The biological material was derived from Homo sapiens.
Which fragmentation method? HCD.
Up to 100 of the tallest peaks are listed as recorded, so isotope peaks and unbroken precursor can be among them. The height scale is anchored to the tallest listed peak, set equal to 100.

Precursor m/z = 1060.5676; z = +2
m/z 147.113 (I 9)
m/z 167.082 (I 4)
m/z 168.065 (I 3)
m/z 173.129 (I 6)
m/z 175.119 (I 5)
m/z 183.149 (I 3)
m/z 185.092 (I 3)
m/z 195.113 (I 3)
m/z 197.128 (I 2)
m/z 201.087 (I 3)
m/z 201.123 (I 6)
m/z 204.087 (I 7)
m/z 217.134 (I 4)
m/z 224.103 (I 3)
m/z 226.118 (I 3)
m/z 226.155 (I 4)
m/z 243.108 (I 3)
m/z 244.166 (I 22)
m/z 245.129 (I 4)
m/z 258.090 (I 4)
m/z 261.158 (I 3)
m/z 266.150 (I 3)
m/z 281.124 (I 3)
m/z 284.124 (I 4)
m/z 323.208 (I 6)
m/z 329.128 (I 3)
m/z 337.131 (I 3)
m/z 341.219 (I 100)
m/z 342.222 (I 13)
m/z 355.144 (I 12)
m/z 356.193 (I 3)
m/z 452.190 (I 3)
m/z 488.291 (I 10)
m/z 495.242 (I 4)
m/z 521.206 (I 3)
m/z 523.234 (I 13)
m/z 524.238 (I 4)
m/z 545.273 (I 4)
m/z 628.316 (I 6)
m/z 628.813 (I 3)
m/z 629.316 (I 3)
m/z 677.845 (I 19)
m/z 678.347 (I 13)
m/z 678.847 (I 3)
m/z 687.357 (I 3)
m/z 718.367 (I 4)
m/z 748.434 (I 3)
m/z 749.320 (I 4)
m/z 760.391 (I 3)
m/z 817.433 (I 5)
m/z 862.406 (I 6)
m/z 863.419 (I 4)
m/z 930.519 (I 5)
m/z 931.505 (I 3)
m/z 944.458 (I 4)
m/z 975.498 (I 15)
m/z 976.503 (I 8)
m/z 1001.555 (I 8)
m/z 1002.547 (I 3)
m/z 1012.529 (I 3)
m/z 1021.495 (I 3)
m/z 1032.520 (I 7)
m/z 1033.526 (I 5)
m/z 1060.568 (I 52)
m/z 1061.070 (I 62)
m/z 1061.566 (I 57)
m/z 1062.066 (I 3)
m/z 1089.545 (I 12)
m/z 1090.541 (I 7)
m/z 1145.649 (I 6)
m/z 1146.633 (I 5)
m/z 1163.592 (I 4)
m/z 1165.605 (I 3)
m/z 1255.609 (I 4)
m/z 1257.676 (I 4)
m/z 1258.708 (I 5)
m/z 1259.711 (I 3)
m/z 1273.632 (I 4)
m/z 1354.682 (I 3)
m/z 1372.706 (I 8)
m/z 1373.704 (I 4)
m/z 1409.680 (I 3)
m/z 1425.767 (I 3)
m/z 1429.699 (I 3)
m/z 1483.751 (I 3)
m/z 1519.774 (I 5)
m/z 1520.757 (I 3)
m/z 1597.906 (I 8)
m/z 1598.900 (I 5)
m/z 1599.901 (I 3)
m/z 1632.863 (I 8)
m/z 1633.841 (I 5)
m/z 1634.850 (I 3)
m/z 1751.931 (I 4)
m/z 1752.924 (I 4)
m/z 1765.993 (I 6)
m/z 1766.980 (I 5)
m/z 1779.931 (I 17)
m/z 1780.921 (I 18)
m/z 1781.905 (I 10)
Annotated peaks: 147.113 (y1), 167.082 (int(PS-18)), 185.092 (int(PS)), 195.113 (b2), 217.134 (int(FP-28)), 226.155 (y2-18), 244.166 (y2), 245.129 (int(FP)), 258.090 (int(PC[+57.0215])), 261.158 (int(FL)), 266.150 (int(PAP)), 323.208 (y3-18), 329.128 (int(C[+57.0215]PA)), 337.131 (b3-18), 341.219 (y3), 342.222 (y3 isotope), 355.144 (b3), 452.190 (b4), 488.291 (y4), 495.242 (a5), 523.234 (b5), 524.238 (b5 isotope), 748.434 (y6), 749.320 (b7), 862.406 (b8), 975.498 (b9), 976.503 (b9 isotope), 1032.520 (b10), 1033.526 (b10 isotope), 1060.568 (precursor^2), 1061.070 (precursor^2 isotope), 1061.566 (precursor^2 2nd isotope), 1062.066 (precursor^2 3rd isotope), 1089.545 (b11), 1090.541 (b11 isotope), 1145.649 (y11), 1255.609 (b13-18), 1258.708 (y12), 1259.711 (y12 isotope), 1273.632 (b13), 1354.682 (b14-18), 1372.706 (b14), 1373.704 (b14 isotope), 1519.774 (b15), 1597.906 (y15), 1598.900 (y15 isotope), 1599.901 (y15 2nd isotope), 1632.863 (b16), 1751.931 (a17), 1752.924 (a17 isotope), 1765.993 (y17), 1779.931 (b17), 1780.921 (b17 isotope)
Potential peptides:
1. PPC[+57.0215]PAPELLGGPSVFLFPPK: secure
Chemical formula: C102H154N22O25S; Intensity explained: 74%; Bonds covered: 16 of 19; Precursor neutral mass: 2119.121 Da